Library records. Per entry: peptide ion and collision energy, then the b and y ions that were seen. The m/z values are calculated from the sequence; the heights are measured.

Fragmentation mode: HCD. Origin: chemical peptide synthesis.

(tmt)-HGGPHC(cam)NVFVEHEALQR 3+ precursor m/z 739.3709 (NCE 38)
1) 175.12=27 "y_1"
2) 184.12=4 "b_1 2+"
3) 212.63=5 "b_2 2+"
4) 241.14=16 "b_3 2+"
5) 289.67=4 "b_4 2+"
6) 303.18=5 "y_2"
7) 358.20=42 "b_5 2+"
8) 367.23=15 "b_1"
9) 377.20=3 "y_6 2+"
10) 416.26=5 "y_3"
11) 438.21=20 "b_6 2+"
12) 481.27=100 "b_3"
13) 487.30=25 "y_4"
14) 495.23=47 "b_7 2+"
15) 544.77=12 "b_8 2+"
16) 578.32=8 "b_4"
17) 616.34=14 "y_5"
18) 618.30=3 "b_9 2+"
19) 715.38=22 "b_5"
20) 753.40=23 "y_6"
21) 875.41=1 "b_6"
22) 882.44=16 "y_7"
23) 981.51=15 "y_8"
24) 989.46=4 "b_7"
25) 1088.53=1 "b_8"
26) 1128.58=19 "y_9"
27) 1227.65=3 "y_10"
28) 1341.69=4 "y_11"
29) 1501.72=2 "y_12"

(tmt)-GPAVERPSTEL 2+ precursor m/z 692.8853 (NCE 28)
1) 261.14=4 "y_2"
2) 287.19=54 "b_1"
3) 362.19=4 "y_3"
4) 384.24=2 "b_2"
5) 420.25=72 "b_6 2+"
6) 455.28=10 "b_3"
7) 512.29=8 "b_8 2+"
8) 546.28=28 "y_5"
9) 549.79=6 "y_10 2+"
10) 554.35=22 "b_4"
11) 562.82=12 "b_9 2+"
12) 627.34=100 "b_10 2+"
13) 683.39=26 "b_5"
14) 702.38=22 "y_6"
15) 831.42=4 "y_7"
16) 839.49=6 "b_6"
17) 930.49=4 "y_8"
18) 1098.58=24 "y_10"

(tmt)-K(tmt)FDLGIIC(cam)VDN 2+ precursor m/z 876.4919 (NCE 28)
1) 133.06=2 "y_1"
2) 248.09=3 "y_2"
3) 347.16=4 "y_3"
4) 507.19=13 "y_4"
5) 510.32=5 "b_5 2+"
6) 566.86=23 "b_6 2+"
7) 587.43=4 "b_1"
8) 620.27=5 "y_5"
9) 623.40=35 "b_7 2+"
10) 703.42=52 "b_8 2+"
11) 734.50=2 "b_2"
12) 752.95=44 "b_9 2+"
13) 810.47=100 "b_10 2+"
14) 849.52=14 "b_3"
15) 903.46=5 "y_8"
16) 962.61=5 "b_4"
17) 1019.63=3 "b_5"
18) 1132.71=14 "b_6"
19) 1245.80=16 "b_7"
20) 1405.83=2 "b_8"
21) 1504.90=1 "b_9"

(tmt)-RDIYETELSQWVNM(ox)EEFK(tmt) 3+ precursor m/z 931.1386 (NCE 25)
1) 376.28=33 "y_1"
2) 453.75=10 "b_5 2+"
3) 464.74=7 "y_5 2+"
4) 501.30=10 "b_2"
5) 521.76=20 "y_6 2+"
6) 523.34=37 "y_2"
7) 568.79=17 "b_7 2+"
8) 571.29=7 "y_7 2+"
9) 625.33=13 "b_8 2+"
10) 652.39=37 "y_3"
11) 664.33=20 "y_8 2+"
12) 668.85=10 "b_9 2+"
13) 728.36=7 "y_9 2+"
14) 732.88=73 "b_10 2+"
15) 771.88=7 "y_10 2+"
16) 781.43=40 "y_4"
17) 825.92=87 "b_11 2+"
18) 875.45=100 "b_12 2+"
19) 906.49=10 "b_5"
20) 928.46=20 "y_5"
21) 932.48=47 "b_13 2+"
22) 1005.99=23 "b_14 2+"
23) 1007.54=7 "b_6"
24) 1042.51=90 "y_6"
25) 1070.51=23 "b_15 2+"
26) 1135.04=27 "b_16 2+"
27) 1136.58=13 "b_7"
28) 1141.58=37 "y_7"
29) 1146.06=3 "y_16 2+"
30) 1208.57=13 "b_17 2+"
31) 1249.66=13 "b_8"
32) 1327.66=17 "y_8"
33) 1336.69=3 "b_9"
34) 1464.75=17 "b_10"
35) 1650.83=7 "b_11"
36) 1749.90=3 "b_12"

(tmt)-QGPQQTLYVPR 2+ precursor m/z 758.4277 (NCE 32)
1) 175.12=18 "y_1"
2) 272.17=64 "y_2"
3) 358.23=100 "b_1"
4) 371.24=17 "y_3"
5) 415.25=38 "b_2"
6) 534.30=13 "y_4"
7) 551.31=2 "y_9 2+"
8) 640.36=13 "b_4"
9) 647.39=10 "y_5"
10) 748.44=13 "y_6"
11) 768.42=13 "b_5"
12) 869.47=20 "b_6"
13) 876.49=8 "y_7"
14) 982.55=27 "b_7"
15) 1004.55=2 "y_8"
16) 1101.61=27 "y_9"
17) 1145.62=34 "b_8"
18) 1158.63=78 "y_10"
19) 1244.68=32 "b_9"

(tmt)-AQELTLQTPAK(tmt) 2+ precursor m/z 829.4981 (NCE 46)
1) 301.21=64 "b_1"
2) 376.28=47 "y_1"
3) 387.24=7 "y_5 2+"
4) 429.27=61 "b_2"
5) 447.31=11 "y_2"
6) 544.37=55 "y_3"
7) 558.31=100 "b_3"
8) 645.41=12 "y_4"
9) 671.39=46 "b_4"
10) 772.44=36 "b_5"
11) 885.52=8 "b_6"
12) 886.56=4 "y_6"
13) 1013.58=6 "b_7"

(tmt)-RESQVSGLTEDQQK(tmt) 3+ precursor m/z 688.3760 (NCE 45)
1) 193.64=5 "b_1 2+"
2) 301.68=12 "b_3 2+"
3) 365.71=43 "b_4 2+"
4) 376.28=100 "y_1"
5) 386.27=18 "b_1"
6) 415.24=17 "b_5 2+"
7) 458.76=28 "b_6 2+"
8) 487.27=35 "b_7 2+"
9) 504.33=40 "y_2"
10) 515.31=7 "b_2"
11) 543.81=11 "b_8 2+"
12) 602.35=23 "b_3"
13) 632.39=31 "y_3"
14) 716.37=6 "b_11 2+"
15) 730.40=25 "b_4"
16) 747.42=21 "y_4"
17) 829.47=11 "b_5"
18) 876.46=12 "y_5"
19) 916.50=8 "b_6"
20) 973.53=45 "b_7"
21) 977.51=14 "y_6"
22) 1086.61=5 "b_8"

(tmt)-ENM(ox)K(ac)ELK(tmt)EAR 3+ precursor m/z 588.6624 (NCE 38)
1) 175.12=40 "y_1"
2) 246.16=100 "y_2"
3) 359.21=15 "b_1"
4) 366.73=3 "y_4 2+"
5) 375.20=3 "y_3"
6) 395.70=3 "b_4 2+"
7) 423.27=27 "y_5 2+"
8) 460.22=2 "b_5 2+"
9) 473.26=10 "b_2"
10) 487.80=4 "y_6 2+"
11) 572.85=12 "y_7 2+"
12) 620.29=3 "b_3"
13) 695.39=5 "b_7 2+"
14) 703.39=3 "y_9 2+"
15) 732.46=2 "y_4"
16) 759.92=13 "b_8 2+"
17) 790.40=2 "b_4"
18) 795.43=6 "b_9 2+"
19) 845.54=2 "y_5"
20) 919.44=3 "b_5"
21) 974.58=1 "y_6"